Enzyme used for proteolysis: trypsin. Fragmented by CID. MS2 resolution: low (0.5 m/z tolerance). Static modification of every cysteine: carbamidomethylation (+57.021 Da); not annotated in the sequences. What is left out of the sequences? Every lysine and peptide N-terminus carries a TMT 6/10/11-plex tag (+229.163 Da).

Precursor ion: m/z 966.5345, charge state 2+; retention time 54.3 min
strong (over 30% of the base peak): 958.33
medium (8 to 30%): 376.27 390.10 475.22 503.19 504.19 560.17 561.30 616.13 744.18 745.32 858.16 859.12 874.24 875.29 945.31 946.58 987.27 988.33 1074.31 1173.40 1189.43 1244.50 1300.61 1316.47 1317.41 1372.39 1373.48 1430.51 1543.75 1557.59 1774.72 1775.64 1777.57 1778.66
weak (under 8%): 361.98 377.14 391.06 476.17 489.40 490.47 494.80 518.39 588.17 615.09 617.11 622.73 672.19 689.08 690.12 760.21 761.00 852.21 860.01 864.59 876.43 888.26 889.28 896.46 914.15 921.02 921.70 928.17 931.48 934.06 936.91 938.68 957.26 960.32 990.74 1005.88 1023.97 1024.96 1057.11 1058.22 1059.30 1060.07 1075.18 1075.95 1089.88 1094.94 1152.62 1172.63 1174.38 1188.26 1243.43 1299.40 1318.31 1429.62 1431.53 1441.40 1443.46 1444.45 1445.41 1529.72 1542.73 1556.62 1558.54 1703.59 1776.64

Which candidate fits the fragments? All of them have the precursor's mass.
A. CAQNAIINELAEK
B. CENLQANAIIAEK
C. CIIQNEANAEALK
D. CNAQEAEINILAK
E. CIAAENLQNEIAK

C: CIIQNEANAEALK. Series b and y, matched ions: 8 for A, 13 for B, 24 for C, 8 for D and 12 for E.

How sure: 99%
Explained peaks: a1 = 361.98; y1 = 376.27; y1 iso1 = 377.14; b1 = 390.10; b1 iso1 = 391.06; a2 = 475.22; b2 = 503.19; b2 iso1 = 504.19; y3 = 560.17; y3 iso1 = 561.30; a3 = 588.17; b3 = 616.13; b3 iso1 = 617.11; y4-NH3 = 672.19; y4 = 689.08; b4 = 744.18; y5 = 760.21; b5 = 858.16; y6 = 874.24; y7 = 945.31; precursor-NH3²⁺ = 958.33; b6 = 987.27; b7 = 1058.22; y8 = 1074.31; y8 iso1 = 1075.18; b9 = 1243.43; y10-NH3 = 1299.40; y10 = 1316.47; b10 = 1372.39; y11 = 1429.62; b11 = 1443.46; y12 = 1542.73; b12 = 1556.62